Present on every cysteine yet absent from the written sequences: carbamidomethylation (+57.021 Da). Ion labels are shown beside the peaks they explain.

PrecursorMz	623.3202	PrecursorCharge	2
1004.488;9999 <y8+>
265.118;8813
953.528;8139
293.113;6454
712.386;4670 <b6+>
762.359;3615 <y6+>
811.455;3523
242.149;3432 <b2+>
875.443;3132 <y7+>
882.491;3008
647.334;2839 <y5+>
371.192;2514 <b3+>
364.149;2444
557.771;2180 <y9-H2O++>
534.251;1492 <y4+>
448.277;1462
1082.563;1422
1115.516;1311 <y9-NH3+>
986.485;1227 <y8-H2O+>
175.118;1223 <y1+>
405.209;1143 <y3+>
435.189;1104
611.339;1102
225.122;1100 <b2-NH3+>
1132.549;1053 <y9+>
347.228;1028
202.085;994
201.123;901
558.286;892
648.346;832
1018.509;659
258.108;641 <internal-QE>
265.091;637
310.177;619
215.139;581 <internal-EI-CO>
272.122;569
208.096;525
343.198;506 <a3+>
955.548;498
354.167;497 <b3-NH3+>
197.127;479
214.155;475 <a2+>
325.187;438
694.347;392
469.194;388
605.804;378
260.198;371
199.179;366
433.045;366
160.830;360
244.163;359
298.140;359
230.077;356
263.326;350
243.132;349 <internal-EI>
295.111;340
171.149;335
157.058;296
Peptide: IQEIDLETER
Assignment confidence: secure
Mods: none
Calculated monoisotopic mass: 1244.6248 Da
Cleavages seen: 8 of 9
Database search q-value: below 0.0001
Species: Aquifex aeolicus
Neutral mass: 1244.626 Da
Residues whose order the peaks leave open: T8-E9

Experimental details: The biological material was derived from Aquifex aeolicus. Protease used: trypsin. Fragmentation: HCD; instrument: Q Exactive.